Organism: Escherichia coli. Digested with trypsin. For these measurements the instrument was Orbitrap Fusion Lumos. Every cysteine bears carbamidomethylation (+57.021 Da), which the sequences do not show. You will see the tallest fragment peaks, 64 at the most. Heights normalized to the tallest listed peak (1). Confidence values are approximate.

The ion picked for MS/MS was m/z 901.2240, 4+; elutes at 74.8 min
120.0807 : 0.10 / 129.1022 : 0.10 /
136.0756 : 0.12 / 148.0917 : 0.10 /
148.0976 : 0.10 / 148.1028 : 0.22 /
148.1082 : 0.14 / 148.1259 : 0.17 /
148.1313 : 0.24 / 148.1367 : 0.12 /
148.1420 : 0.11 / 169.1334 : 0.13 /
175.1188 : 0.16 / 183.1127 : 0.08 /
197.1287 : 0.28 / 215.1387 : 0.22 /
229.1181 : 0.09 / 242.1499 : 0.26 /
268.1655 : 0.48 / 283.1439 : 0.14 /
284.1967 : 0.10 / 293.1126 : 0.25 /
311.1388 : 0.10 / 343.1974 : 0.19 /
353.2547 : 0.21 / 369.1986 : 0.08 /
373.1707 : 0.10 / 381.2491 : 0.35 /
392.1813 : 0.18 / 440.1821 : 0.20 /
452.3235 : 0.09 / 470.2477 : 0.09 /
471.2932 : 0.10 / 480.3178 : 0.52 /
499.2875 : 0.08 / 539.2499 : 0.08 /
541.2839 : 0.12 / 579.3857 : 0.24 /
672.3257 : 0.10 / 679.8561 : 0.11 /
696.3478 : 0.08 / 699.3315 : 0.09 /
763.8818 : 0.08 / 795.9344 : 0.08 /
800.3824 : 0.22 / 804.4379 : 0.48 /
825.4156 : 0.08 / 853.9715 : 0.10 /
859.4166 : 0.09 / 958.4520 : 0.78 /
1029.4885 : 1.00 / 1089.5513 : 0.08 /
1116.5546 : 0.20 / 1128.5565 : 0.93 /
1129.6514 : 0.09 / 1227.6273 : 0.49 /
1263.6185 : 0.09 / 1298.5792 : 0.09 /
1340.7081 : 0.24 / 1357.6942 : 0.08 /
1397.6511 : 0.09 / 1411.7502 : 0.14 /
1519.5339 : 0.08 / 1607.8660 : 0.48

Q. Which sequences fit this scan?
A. GAITGVDTSKEGLQFYEVVPVALVVAGTQMATGHR [0.99]

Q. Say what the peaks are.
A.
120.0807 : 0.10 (imm(F)) / 129.1022 : 0.10 (?) /
136.0756 : 0.12 (imm(Y)) / 148.0917 : 0.10 (?) /
148.0976 : 0.10 (?) / 148.1028 : 0.22 (?) /
148.1082 : 0.14 (?) / 148.1259 : 0.17 (?) /
148.1313 : 0.24 (?) / 148.1367 : 0.12 (?) /
148.1420 : 0.11 (?) / 169.1334 : 0.13 (internal VP-CO) /
175.1188 : 0.16 (y1) / 183.1127 : 0.08 (?) /
197.1287 : 0.28 (internal VP) / 215.1387 : 0.22 (internal IT) /
229.1181 : 0.09 (internal EV) / 242.1499 : 0.26 (b3) /
268.1655 : 0.48 (internal PVA) / 283.1439 : 0.14 (internal FY-CO) /
284.1967 : 0.10 (internal VAL) / 293.1126 : 0.25 (internal YE) /
311.1388 : 0.10 (internal FY) / 343.1974 : 0.19 (b4) /
353.2547 : 0.21 (?) / 369.1986 : 0.08 (y3) /
373.1707 : 0.10 (internal TGVD) / 381.2491 : 0.35 (internal PVAL) /
392.1813 : 0.18 (y7-NH3(2+)) / 440.1821 : 0.20 (internal FYE) /
452.3235 : 0.09 (?) / 470.2477 : 0.09 (y4) /
471.2932 : 0.10 (a6) / 480.3178 : 0.52 (internal PVALV) /
499.2875 : 0.08 (b6) / 539.2499 : 0.08 (internal FYEV) /
541.2839 : 0.12 (y5) / 579.3857 : 0.24 (internal PVALVV) /
672.3257 : 0.10 (y6) / 679.8561 : 0.11 (?) /
696.3478 : 0.08 (?) / 699.3315 : 0.09 (?) /
763.8818 : 0.08 (?) / 795.9344 : 0.08 (?) /
800.3824 : 0.22 (y7) / 804.4379 : 0.48 (y16(2+)) /
825.4156 : 0.08 (b16-H2O(2+)) / 853.9715 : 0.10 (y17(2+)) /
859.4166 : 0.09 (?) / 958.4520 : 0.78 (y9) /
1029.4885 : 1.00 (y10) / 1089.5513 : 0.08 (?) /
1116.5546 : 0.20 (b12) / 1128.5565 : 0.93 (y11) /
1129.6514 : 0.09 (?) / 1227.6273 : 0.49 (y12) /
1263.6185 : 0.09 (?) / 1298.5792 : 0.09 (?) /
1340.7081 : 0.24 (y13) / 1357.6942 : 0.08 (b14) /
1397.6511 : 0.09 (?) / 1411.7502 : 0.14 (y14) /
1519.5339 : 0.08 (?) / 1607.8660 : 0.48 (y16)

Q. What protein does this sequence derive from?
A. Uncharacterized lipoprotein YdcL (ydcL, P64452), residues 124 to 158.

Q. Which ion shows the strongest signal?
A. The signal at m/z 1029.4885 is annotated y10: the last 10 residues (AGTQMATGHR), charge 1+.

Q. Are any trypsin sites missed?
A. Yes, 1; the enzyme did not cut after K10.